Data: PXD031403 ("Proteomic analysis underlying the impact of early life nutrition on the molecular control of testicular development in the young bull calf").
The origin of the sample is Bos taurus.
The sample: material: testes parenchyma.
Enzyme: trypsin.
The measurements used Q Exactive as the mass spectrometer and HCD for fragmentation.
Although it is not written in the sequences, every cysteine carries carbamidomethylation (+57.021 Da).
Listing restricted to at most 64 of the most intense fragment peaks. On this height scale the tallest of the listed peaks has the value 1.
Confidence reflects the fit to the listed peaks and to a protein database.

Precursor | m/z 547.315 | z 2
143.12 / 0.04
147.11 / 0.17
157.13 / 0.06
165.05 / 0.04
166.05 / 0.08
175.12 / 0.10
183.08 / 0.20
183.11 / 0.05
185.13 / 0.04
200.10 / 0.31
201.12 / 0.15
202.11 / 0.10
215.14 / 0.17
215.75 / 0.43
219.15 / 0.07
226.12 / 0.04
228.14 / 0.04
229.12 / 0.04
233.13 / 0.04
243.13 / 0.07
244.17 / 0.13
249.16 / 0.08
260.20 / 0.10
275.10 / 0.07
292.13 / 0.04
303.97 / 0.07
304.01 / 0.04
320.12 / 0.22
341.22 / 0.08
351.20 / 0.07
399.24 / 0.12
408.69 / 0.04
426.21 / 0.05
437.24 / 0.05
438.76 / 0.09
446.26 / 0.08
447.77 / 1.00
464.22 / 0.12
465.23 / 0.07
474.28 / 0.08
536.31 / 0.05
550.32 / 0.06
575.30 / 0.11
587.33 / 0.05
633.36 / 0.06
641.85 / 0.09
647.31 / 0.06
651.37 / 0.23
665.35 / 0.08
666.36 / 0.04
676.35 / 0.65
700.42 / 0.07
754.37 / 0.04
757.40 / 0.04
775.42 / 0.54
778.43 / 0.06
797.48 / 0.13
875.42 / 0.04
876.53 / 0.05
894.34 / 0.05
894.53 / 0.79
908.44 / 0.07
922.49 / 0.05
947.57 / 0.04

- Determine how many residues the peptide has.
  10 amino acid residues.

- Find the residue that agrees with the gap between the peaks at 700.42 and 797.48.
  The spacing of 97.06 matches proline (P), whose residue mass is 97.05.

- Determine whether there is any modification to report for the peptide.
  No, nothing to report.

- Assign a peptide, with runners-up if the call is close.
  AQPPLELTPK
Probability correct: 99%

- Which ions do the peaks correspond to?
  147.11 y1 +K, 244.17 y2 +P, 587.33 y5 +ELT, 700.42 y6 +L, 797.48 y7 +P, 399.24 y7(2+), 894.53 y8 +P, 447.77 y8(2+), 200.10 b2 +AQ, 438.76 y8-H2O(2+), 183.08 b2-NH3, 437.24 PPLE internal, 651.37 PPLELT internal
Apparently also in the isolation window: DGFVTEGELK (2+), giving 260.20 y2, 320.12 b3, 446.26 y4, 575.30 y5, 676.35 y6, 775.42 y7, 922.49 y8